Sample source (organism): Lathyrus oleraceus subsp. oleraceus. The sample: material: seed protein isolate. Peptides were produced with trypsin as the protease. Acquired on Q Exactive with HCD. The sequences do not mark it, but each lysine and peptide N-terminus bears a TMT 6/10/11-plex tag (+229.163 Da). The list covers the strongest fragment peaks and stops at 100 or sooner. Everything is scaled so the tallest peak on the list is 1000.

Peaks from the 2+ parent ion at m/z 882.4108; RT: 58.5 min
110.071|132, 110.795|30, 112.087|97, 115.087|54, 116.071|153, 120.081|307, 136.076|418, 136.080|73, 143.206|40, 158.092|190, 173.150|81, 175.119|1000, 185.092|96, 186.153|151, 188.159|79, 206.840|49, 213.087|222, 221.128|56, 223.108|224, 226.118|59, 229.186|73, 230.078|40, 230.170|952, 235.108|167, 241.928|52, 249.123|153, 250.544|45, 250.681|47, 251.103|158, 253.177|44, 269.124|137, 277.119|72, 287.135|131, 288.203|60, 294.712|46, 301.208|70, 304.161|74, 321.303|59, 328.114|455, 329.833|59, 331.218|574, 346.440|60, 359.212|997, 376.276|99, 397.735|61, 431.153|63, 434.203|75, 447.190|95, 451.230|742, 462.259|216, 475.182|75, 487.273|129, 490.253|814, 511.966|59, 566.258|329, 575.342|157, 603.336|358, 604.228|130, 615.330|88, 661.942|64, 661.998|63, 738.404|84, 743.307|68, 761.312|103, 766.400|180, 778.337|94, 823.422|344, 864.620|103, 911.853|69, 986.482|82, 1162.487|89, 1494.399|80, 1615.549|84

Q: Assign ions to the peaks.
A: 112.087 [imm(R-NH3)], 120.081 [imm(F)], 136.076 [imm(Y)], 158.092 [y1-NH3], 175.119 [y1], 185.092 [int PD-CO], 213.087 [int PD], 230.170 [whole tag], 249.123 [int FE-CO], 277.119 [int FE], 287.135 [y2-NH3], 304.161 [y2], 328.114 [int PDD], 331.218 [a1], 359.212 [b1], 434.203 [y3-NH3], 451.230 [y3], 462.259 [a2], 475.182 [int PDDF], 490.253 [b2], 566.258 [y4], 575.342 [a3], 603.336 [b3], 604.228 [int PDDFE], 738.404 [a4], 761.312 [y6-NH3], 766.400 [b4], 778.337 [y6], 823.422 [b5], 986.482 [b6]

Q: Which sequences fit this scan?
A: EMIYGYPDDFER
Confidence: almost certain, 99%
Could also be: nothing close